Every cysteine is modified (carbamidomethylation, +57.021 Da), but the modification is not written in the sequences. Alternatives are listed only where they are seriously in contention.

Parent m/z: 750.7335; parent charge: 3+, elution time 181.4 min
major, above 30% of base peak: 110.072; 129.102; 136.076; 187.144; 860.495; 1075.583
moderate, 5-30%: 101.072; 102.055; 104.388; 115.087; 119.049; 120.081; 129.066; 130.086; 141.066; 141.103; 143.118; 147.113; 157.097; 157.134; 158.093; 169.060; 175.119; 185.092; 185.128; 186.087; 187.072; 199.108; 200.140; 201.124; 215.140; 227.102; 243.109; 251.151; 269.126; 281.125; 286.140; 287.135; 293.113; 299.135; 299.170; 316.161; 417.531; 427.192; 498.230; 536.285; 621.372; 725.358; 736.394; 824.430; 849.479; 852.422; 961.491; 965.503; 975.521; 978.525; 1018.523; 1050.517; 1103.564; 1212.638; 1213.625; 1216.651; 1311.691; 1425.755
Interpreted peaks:
175.119,y1 +R
621.372,y5
736.394,y6 +D
849.479,y7 +I
978.525,y8 +E
1075.583,y9 +P
1212.638,y10 +H
1311.691,y11 +V
1425.755,y12 +N
1018.523,y18²⁺
215.140,b2 +TI
158.093,y1-NH3
961.491,y8-NH3
187.144,a2
157.097,PS-CO internal
157.134,AL-CO internal
185.092,PS internal
185.128,AL internal
199.108,PE-CO internal
227.102,PE internal
243.109,NQ internal
281.125,PSN-H2O internal
299.135,PSN internal
299.170,ALN internal
427.192,PSNQ internal
498.230,PSNQA internal
101.072,imm Q
102.055,imm E
110.072,imm H
136.076,imm Y
Call: TIPSNQALNVHPEIDYALVR
Estimated confidence: 99%
Theoretical neutral mass: 2249.1804 Da; Error: -0.8 ppm; Explained intensity: 61%; Bonds covered: 10 of 19; From protein: Isoleucine--tRNA ligase (ileS, Q7WKD5); Organism: Bordetella bronchiseptica; Neutral mass: 2249.179 Da; Peptide ends: one end was not made by the enzyme

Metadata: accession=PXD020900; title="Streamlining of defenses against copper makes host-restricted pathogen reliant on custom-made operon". Species of origin: Bordetella bronchiseptica. Proteins were proteolysed with trypsin. Mass spectrometer used: Q Exactive.